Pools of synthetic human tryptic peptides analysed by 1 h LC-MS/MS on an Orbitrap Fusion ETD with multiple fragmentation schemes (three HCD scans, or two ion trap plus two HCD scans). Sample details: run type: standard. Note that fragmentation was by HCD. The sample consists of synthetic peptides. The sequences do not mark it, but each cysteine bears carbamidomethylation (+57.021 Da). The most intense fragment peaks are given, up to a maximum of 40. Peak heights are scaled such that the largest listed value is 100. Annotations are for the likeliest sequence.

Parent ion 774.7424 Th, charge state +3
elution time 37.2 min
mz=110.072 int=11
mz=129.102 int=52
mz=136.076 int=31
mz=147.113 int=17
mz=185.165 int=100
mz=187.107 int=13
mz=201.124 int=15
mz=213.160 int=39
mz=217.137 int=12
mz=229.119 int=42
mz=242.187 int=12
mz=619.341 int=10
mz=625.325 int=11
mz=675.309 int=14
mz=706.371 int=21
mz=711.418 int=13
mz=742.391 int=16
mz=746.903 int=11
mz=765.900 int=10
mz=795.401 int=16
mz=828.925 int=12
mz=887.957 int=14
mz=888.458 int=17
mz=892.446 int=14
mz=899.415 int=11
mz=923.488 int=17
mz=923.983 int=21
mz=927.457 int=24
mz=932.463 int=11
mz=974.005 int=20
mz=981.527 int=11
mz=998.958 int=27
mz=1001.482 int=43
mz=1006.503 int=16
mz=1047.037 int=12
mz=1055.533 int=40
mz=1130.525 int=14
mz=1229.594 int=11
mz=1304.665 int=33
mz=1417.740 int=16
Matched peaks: 147.113 (y_1+ +K); 619.341 (y_5+); 706.371 (y_6+ +S); 892.446 (y_7+ +W); 1006.503 (y_8+ +N); 1304.665 (y_11+ +GLQ); 1417.740 (y_12+ +L); 887.957 (y_15++ +TQQ); 923.488 (y_16++ +A); 974.005 (y_17++ +T); 1055.533 (y_18++ +Y); 213.160 (b_2+ +VI); 129.102 (y_1-H2O+); 828.925 (y_14-NH3++); 1047.037 (y_18-NH3++); 888.458 (b_8-NH3+); 185.165 (a_2+); 136.076 (imm. Y); 923.983 (y_16++ 13C)
Best candidate: VIYTATQQLGLQNWSSQKEK (confidence 0.99)
Elemental formula: C103H164N28O33 | Theoretical neutral mass: 2321.2016 Da | Share of listed intensity explained: 59% | Cleavages seen: 11 of 19 | Precursor neutral mass: 2321.205 Da